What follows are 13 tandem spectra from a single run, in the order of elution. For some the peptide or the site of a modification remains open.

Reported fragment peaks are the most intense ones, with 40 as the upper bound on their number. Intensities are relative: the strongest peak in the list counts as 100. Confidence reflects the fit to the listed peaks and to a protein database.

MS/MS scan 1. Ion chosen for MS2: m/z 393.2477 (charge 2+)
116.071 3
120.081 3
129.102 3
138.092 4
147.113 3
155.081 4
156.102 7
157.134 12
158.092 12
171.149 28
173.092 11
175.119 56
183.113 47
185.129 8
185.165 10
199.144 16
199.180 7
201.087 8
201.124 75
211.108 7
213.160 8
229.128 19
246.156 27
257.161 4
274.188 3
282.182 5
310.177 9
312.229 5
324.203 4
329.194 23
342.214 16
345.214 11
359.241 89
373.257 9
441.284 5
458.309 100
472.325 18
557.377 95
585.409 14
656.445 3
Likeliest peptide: EVVVLAR
Conf.: 0.90
Modified residues: none
Cleavages seen: 6 of 6
What each peak is: {"int. LA-CO": 157.134, "y1-NH3": 158.092, "int. VV-CO": 171.149, "y1": 175.119, "int. LA": 185.129, "int. VL-CO": 185.165, "int. VV": 199.144, "a2": 201.124, "b2-H2O": 211.108, "int. VL": 213.160, "y2-NH3": 229.128, "y2": 246.156, "b3-H2O": 310.177, "int. VVL": 312.229, "y3-NH3": 342.214, "y3": 359.241, "y4-NH3": 441.284, "y4": 458.309, "y5": 557.377, "y6": 656.445}

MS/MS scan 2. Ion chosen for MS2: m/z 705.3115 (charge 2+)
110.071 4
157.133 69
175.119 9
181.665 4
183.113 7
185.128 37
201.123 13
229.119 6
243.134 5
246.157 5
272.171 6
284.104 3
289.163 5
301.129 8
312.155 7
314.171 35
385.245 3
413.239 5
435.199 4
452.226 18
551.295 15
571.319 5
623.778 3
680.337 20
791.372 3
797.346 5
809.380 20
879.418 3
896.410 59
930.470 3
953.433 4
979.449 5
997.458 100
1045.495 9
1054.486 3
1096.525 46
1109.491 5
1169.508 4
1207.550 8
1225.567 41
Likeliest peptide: YHDDAIM[Oxidation]FEPR
Conf.: 0.90
Modified residues: oxidation on M7
Cleavages seen: 4 of 10
What each peak is: {"immonium H": 110.071, "y1": 175.119, "y2": 272.171, "b2": 301.129, "y10++": 623.778, "y6-NH3": 791.372, "y8-CH4SO": 930.470, "y9-CH4SO": 1045.495, "y9": 1109.491}
Another precursor seems to contribute: AIEVTSEEVYNR [z=2] - b2 185.128, y2 289.163, b3 314.171, b4 413.239, y3 452.226, y4 551.295, y5 680.337, y6 809.380, y7 896.410, y8 997.458, y9 1096.525, y10 1225.567

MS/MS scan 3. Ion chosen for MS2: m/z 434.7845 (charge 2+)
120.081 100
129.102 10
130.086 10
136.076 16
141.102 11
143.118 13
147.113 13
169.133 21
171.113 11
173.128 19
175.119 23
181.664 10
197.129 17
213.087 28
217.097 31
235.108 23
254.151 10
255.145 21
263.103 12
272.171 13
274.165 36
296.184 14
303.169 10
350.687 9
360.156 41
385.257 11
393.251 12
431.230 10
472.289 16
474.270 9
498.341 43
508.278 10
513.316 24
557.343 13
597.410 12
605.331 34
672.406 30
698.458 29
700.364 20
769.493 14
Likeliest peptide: LKELIPR
Conf.: 0.65
What each peak is: {"y1": 175.119, "y2-NH3": 255.145, "y2": 272.171, "y3": 385.257, "y4": 498.341}
Another precursor seems to contribute: FDPDFVK [z=2] - y1 147.113, b2 263.103, b3 360.156, y3 393.251, y4 508.278, y5 605.331

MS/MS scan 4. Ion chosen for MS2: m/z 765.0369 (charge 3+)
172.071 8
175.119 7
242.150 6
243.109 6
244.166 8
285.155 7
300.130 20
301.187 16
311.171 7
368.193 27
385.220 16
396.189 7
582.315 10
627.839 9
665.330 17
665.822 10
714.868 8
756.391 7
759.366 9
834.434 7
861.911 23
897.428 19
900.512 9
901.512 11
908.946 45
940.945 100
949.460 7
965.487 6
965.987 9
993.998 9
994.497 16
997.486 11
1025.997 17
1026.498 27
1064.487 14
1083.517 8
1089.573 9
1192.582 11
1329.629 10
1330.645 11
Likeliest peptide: GANGISAFM[Oxidation]VHKDDEGFTVGPK
Conf.: 0.99
Modified residues: oxidation on M9
Cleavages seen: 12 of 21
What each peak is: {"int. NG": 172.071, "y5-H2O++": 242.150, "b3": 243.109, "y2": 244.166, "int. NGI": 285.155, "b4": 300.130, "y3": 301.187, "b5-NH3": 396.189, "y12++": 665.330, "precursor-NH3+++": 759.366, "y8": 834.434, "y15++": 861.911, "y16++": 897.428, "y17-CH4SO++": 908.946, "y17++": 940.945, "y9": 949.460, "y18-CH4SO++": 965.487, "y18-CH4SO++ iso1": 965.987, "y19-CH4SO++": 993.998, "y19-CH4SO++ iso1": 994.497, "y18++": 997.486, "y19++": 1025.997, "y19++ iso1": 1026.498, "y10": 1064.487, "y11": 1192.582}

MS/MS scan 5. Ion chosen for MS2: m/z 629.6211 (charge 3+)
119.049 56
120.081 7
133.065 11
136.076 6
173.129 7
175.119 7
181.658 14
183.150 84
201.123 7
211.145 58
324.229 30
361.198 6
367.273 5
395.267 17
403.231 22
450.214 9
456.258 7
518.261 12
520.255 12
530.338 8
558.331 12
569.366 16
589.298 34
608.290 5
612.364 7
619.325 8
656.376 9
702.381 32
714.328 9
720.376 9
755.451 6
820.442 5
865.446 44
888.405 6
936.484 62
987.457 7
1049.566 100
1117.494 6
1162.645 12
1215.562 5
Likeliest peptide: MSTFDEDEIVTVTPM[Oxidation]R
Conf.: 0.90
Modified residues: oxidation on M15
Cleavages seen: 4 of 15
What each peak is: {"immonium F": 120.081, "y1": 175.119, "y4-CH4SO": 456.258, "y4": 520.255, "precursor-CH4SO+++": 608.290, "y5": 619.325, "y6-CH4SO": 656.376, "y6": 720.376}

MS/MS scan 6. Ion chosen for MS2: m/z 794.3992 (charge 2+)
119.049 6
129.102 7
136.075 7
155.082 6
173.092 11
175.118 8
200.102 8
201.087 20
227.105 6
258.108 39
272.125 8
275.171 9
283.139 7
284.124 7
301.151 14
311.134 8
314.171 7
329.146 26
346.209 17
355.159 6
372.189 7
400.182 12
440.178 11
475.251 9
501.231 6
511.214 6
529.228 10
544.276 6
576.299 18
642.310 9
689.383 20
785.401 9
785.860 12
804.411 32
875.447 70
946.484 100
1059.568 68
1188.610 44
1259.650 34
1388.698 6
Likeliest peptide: AEGAAELAADLTEAGAK
Conf.: 0.99
Modified residues: none
Cleavages seen: 13 of 16
What each peak is: {"y1-H2O": 129.102, "a2": 173.092, "int. GAA": 200.102, "b2": 201.087, "b3": 258.108, "int. AAE": 272.125, "y3": 275.171, "a4": 301.151, "b4-H2O": 311.134, "int. AEL": 314.171, "b4": 329.146, "y4": 346.209, "a5": 372.189, "b5": 400.182, "y5": 475.251, "a6": 501.231, "b6-H2O": 511.214, "b6": 529.228, "y6": 576.299, "b7": 642.310, "y7": 689.383, "y8": 804.411, "y9": 875.447, "y10": 946.484, "y11": 1059.568, "y12": 1188.610, "y13": 1259.650}

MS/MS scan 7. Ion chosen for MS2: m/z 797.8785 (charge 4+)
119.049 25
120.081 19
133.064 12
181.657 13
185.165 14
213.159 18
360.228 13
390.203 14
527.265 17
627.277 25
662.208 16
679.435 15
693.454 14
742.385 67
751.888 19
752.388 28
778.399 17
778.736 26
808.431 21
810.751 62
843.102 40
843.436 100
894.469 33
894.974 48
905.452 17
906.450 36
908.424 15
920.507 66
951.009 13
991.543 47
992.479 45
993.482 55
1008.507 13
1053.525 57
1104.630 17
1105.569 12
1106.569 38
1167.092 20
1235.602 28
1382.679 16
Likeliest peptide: AAEDDC[Carbamidomethyl]PPPGYDITALLQAHPHAVNGTAMR
Conf.: 0.90
Modified residues: carbamidomethylation on C6
Cleavages seen: 8 of 29
What each peak is: {"y10++": 527.265, "int. PPPGYD": 627.277, "b6": 662.208, "y14++": 751.888, "y14++ iso1": 752.388, "y22+++": 778.399, "y22+++ iso1": 778.736, "y15++": 808.431, "y23+++": 810.751, "y24+++": 843.102, "y24+++ iso1": 843.436, "y17++": 894.469, "y17++ iso1": 894.974, "y18++": 951.009, "y10": 1053.525, "y22++": 1167.092}
Another precursor seems to contribute: VLFELSYPNEGVAR [z=2] - b2 213.159, b3 360.228, y7 742.385, y8 905.452, y9 992.479, y10 1105.569

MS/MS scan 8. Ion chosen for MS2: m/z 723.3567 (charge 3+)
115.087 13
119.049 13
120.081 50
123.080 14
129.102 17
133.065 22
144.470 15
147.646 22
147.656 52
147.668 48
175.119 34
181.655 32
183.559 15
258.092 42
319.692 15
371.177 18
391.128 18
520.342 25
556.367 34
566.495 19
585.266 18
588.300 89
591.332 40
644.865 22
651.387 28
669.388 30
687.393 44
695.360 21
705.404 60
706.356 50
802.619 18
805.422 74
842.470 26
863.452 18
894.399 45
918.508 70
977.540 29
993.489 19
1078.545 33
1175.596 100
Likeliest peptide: VVM[Oxidation]QDFTGVPC[Carbamidomethyl]IVDLATMR
Conf.: 0.90
Modified residues: oxidation on M3 and carbamidomethylation on C11
Cleavages seen: 8 of 18
What each peak is: {"immonium F": 120.081, "y1": 175.119, "int. PC[Carbamidomethyl]": 258.092, "int. PC[Carbamidomethyl]I": 371.177, "int. M[Oxidation]QD": 391.128, "y10++": 588.300, "y5": 591.332, "y6": 706.356, "y7": 805.422, "b8": 894.399, "y8": 918.508, "b9": 993.489, "y9": 1078.545, "y10": 1175.596}

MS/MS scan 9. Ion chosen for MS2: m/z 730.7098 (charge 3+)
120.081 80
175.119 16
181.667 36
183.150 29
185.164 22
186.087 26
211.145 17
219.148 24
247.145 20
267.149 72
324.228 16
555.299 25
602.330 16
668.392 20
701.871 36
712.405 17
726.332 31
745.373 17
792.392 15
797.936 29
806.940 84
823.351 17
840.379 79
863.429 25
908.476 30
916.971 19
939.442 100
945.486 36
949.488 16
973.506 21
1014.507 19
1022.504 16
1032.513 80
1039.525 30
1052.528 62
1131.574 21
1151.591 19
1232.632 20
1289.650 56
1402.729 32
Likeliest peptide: ANIGDLPLGGMVIVNSDEFTK
Conf.: 0.90
Modified residues: none
Cleavages seen: 7 of 20
What each peak is: {"immonium F": 120.081, "b2": 186.087, "int. LPL": 324.228, "int. PLGGMV": 555.299, "y6": 726.332, "y7-NH3": 823.351, "y7": 840.379, "b10": 908.476, "y8": 939.442, "b11-NH3": 1022.504, "b11": 1039.525, "y9": 1052.528, "y10": 1151.591}
Another precursor seems to contribute: FFNGNPILGTVSGGLEHFTGK [z=3] - y9 945.486, y10 1032.513, y11 1131.574, y12 1232.632, y13 1289.650, y14 1402.729

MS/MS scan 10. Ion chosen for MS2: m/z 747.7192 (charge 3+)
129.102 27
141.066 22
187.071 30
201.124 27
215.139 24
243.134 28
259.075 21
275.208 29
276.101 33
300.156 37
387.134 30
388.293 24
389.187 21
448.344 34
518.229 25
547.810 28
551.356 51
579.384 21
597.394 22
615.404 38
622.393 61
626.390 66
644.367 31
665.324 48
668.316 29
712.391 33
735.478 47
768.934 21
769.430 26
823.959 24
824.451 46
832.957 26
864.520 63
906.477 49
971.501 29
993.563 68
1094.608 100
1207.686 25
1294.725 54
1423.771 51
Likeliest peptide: not identified
Some peaks fit a peptide that may have been co-isolated: ADLEM[Oxidation]QIESLTEELAYLKK [z=3] - b2 187.071, y2 275.208, b3 300.156, y3 388.293, y4 551.356, y5 622.393, y6 735.478, y7 864.520, y8 993.563, y9 1094.608, y10 1207.686, y11 1294.725, y12 1423.771

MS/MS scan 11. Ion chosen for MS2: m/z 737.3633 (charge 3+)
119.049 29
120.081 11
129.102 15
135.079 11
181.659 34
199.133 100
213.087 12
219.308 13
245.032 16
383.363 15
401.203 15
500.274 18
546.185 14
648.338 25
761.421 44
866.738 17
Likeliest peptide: TDLAVWAEDTM[Oxidation]TVIGMIEAK
Conf.: 0.60
What each peak is: {"y1-H2O": 129.102, "b4": 401.203, "b5": 500.274, "y6": 648.338, "y7": 761.421}

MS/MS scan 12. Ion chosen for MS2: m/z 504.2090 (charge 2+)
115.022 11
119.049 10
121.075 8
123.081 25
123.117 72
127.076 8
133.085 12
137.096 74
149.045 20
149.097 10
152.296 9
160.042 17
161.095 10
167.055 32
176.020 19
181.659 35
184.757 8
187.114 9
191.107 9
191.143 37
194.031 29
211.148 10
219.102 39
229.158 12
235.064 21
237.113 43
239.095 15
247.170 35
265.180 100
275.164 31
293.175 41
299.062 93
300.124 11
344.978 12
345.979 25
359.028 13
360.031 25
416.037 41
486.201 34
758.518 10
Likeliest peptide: unknown

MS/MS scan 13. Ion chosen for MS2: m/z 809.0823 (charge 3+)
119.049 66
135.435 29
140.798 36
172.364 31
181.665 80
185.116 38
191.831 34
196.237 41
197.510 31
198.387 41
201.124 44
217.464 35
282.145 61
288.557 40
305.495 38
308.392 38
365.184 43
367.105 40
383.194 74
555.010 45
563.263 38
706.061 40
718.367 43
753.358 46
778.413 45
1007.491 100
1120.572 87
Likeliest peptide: [Gln->pyro-Glu]-QAVTPADAIGDIAVITELTDDSVK
Conf.: 0.60
What each peak is: {"b3": 282.145, "b4-H2O": 365.184, "b4": 383.194, "y5": 563.263, "y9": 1007.491, "y10": 1120.572}

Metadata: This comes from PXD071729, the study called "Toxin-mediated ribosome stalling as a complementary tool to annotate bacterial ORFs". In terms of species, the sample is from Mycobacterium tuberculosis H37Rv. Cleaved with trypsin. Spectrometer: Orbitrap Eclipse.